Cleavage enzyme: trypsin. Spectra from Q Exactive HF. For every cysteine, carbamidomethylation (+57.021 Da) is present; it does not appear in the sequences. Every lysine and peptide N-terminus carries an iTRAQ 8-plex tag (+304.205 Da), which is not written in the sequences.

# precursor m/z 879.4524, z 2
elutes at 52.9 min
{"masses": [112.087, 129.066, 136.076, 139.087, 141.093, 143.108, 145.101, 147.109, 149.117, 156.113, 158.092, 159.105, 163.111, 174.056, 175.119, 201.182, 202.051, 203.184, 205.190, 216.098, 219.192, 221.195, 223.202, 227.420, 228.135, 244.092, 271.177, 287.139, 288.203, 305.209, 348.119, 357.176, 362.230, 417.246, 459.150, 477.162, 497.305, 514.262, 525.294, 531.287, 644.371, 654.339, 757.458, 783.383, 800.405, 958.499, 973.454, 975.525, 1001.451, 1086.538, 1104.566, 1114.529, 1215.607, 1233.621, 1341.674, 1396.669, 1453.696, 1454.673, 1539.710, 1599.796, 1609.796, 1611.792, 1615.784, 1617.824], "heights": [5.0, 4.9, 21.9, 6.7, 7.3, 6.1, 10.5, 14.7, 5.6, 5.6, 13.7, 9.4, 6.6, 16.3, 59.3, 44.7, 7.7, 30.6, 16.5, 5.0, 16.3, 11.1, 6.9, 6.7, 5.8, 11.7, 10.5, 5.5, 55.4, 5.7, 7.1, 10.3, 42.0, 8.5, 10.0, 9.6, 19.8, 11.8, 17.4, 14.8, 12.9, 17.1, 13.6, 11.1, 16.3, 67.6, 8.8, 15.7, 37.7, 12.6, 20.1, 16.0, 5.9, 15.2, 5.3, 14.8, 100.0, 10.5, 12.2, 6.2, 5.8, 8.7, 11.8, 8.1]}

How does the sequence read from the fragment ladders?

Converting the precursor at m/z 879.4524 (2+) to neutral mass gives 1756.890 Da.

y series (read from the C-terminus; start 19.018, water plus a proton):
y1 175.119: +156.101 = R
y2 288.203: +113.084 = L/I
y3 417.246: +129.043 = E
y4 531.287: +114.041 = N
y5 644.371: +113.084 = L/I
y6 757.458: +113.087 = L/I
y? 975.525: +218.067 = maybe A + M(+15.99), or M + S; order not shown
y? 1104.566: +129.041 = E
y? 1233.621: +129.055 = E
y? 1396.669: +163.048 = Y
Beyond the last y ion, up to the whole peptide (MH+): 361.23 = G with the terminal +304.21

b ladder as read from the N-terminus, with a proton (1.007) as the base:
b1 362.230: +361.223 = G with the terminal +304.21
b2 525.294: +163.064 = Y
b3 654.339: +129.045 = E
b4 783.383: +129.044 = E
b? 1001.451: +218.068 = maybe A + M(+15.99), or M + S; order not shown
b? 1114.529: +113.078 = L/I
b? 1341.674: +227.145 = maybe A + R, or L/I + N, or Q + V; order not shown
Interval from the last b ion to the full peptide (MH+ less H2O): 398.21 = residues left unassigned

So far the sequence reads GYEE(218.068 Da)LLNELR, with masses in place of the unread parts. Mass does not tell L from I, so L stands for either.

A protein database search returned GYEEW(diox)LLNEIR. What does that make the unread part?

218.068: W(diox), 218.069 by calculation
The peptide's calculated mass is 1756.894 Da.

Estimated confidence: highly likely
What each peak is: 1453.70: b9-NH3 | 958.50: y7-NH3 | 175.12: y1 | 288.20: y2 | 362.23: b1 | 1001.45: b5 | 136.08: imm(Y) | 1104.57: y8 | 497.31: a2 | 525.29: b2 | 654.34: b3 | 1114.53: b6 | 975.53: y7 | 1233.62: y9 | 531.29: y4 | 1396.67: y10 | 158.09: y1-NH3 | 757.46: y6 | 644.37: y5 | 1086.54: a6 | 514.26: y4-NH3 | 244.09: internal-NE | 783.38: b4 | 271.18: y2-NH3 | 357.18: internal-LNE | 459.15: internal-EEW(diox)-H2O | 477.16: internal-EEW(diox) | 973.45: a5 | 417.25: y3 | 348.12: internal-EW(diox) | 1215.61: y9-H2O | 228.14: internal-LN | 1341.67: b8 | 112.09: imm(R-NH3) | 216.10: internal-NE-CO